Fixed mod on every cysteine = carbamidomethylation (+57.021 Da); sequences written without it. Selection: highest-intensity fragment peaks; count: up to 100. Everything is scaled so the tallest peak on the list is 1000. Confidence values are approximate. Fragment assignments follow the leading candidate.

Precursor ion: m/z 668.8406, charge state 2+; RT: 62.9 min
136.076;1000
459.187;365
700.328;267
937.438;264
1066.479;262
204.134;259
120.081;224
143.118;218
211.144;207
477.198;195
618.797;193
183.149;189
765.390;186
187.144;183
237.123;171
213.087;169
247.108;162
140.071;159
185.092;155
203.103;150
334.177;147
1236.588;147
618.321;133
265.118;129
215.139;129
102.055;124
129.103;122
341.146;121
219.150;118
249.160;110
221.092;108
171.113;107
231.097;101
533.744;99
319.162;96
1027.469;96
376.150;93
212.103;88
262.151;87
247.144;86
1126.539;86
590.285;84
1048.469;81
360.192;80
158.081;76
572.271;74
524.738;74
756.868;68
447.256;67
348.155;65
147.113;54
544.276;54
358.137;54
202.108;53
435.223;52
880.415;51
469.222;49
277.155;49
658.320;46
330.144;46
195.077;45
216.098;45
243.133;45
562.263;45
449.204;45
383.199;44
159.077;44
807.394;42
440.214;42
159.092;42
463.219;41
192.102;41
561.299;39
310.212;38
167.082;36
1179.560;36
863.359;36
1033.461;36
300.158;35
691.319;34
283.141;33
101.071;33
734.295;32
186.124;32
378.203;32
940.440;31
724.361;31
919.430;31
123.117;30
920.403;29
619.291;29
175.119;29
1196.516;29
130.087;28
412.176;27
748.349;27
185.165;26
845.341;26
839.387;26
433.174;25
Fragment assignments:
| m/z | ion |
|---|---|
| 120.081 | imm. F |
| 211.144 | b2 |
| 183.149 | a2 |
| 1027.469 | y9 |
| 262.151 | y2 |
| 1126.539 | y10 |
| 310.212 | b3 |
| 940.440 | y8 |
| 724.361 | y6 |
| 175.119 | y1 |
| 839.387 | y7 |
Candidate peptides:
1) PLVSTDFISDSR: 0.85
Theoretical neutral mass: 1335.6670 Da | Matched intensity: 11% | Bond coverage: 7 of 11 | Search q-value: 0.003 | Protein match: Glyceraldehyde-3-phosphate dehydrogenase (GAP, D7FSU9) | Species: Ectocarpus siliculosus | Order taken from the database: P1-L2, F7-D10

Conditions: Sample from Ectocarpus siliculosus. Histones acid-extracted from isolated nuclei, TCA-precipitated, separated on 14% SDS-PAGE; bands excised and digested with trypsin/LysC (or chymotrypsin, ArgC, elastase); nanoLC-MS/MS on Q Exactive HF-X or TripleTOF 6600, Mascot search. Sample details: strain: Ec32; material: histones from isolated nuclei; extract: acid-extracted histones, SDS-PAGE gel band, protease digest. Proteolytic enzyme: trypsin. Which instrument and fragmentation? Q Exactive HF-X and HCD.